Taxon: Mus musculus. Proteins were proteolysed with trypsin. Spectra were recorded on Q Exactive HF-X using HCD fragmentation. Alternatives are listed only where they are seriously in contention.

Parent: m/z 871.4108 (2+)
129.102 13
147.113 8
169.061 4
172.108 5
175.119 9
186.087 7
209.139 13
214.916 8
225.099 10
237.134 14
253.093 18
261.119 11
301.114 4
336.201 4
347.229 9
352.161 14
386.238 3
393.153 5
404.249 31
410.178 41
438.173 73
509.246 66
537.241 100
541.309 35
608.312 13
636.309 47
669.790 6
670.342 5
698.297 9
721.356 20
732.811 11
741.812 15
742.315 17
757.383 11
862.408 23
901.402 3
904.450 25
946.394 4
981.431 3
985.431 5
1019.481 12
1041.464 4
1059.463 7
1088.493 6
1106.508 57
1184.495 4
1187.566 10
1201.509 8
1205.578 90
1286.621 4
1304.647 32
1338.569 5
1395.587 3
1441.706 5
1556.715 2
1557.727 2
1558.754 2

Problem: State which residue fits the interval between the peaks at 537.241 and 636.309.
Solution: The gap comes to 99.068. The residue that fits is valine (V), residue mass 99.068.

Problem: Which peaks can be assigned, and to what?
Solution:
y1: 147.113
y3: 347.229
y4: 404.249
y5: 541.309
y7: 757.383
y8: 904.450
y9: 1019.481
y10: 1106.508
y11: 1205.578
y12: 1304.647
y13: 1441.706
y13 2+: 721.356
b2: 186.087
b3: 301.114
b4: 438.173
b5: 537.241
b6: 636.309
b9: 985.431
b11: 1201.509
b12: 1338.569
b12 2+: 669.790
b13: 1395.587
b13 2+: 698.297
b14 2+: 741.812
y1-H2O: 129.102
y4-H2O: 386.238
y10-H2O: 1088.493
y11-H2O: 1187.566
b2-NH3: 169.061
b14-H2O 2+: 732.811
a4: 410.178
a5: 509.246
a6: 608.312
precursor-H2O 2+: 862.408
int HV-CO: 209.139
int DH-CO: 225.099
int HV: 237.134
int DH: 253.093
int HVV: 336.201
int DHV: 352.161
b14 2+ isotope: 742.315

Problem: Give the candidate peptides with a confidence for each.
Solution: GQDHVVSDFSEHGSLK
How sure: firm

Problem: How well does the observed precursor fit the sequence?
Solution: With a calculated m/z of 871.4106, the error comes to +0.2 ppm.

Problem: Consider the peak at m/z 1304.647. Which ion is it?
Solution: mz=1304.647; ion=y12; description=the last 12 residues (VVSDFSEHGSLK), charge 1+

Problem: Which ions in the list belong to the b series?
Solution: b2, b3, b4, b5, b6, b9, b11, b12, b13 and b14.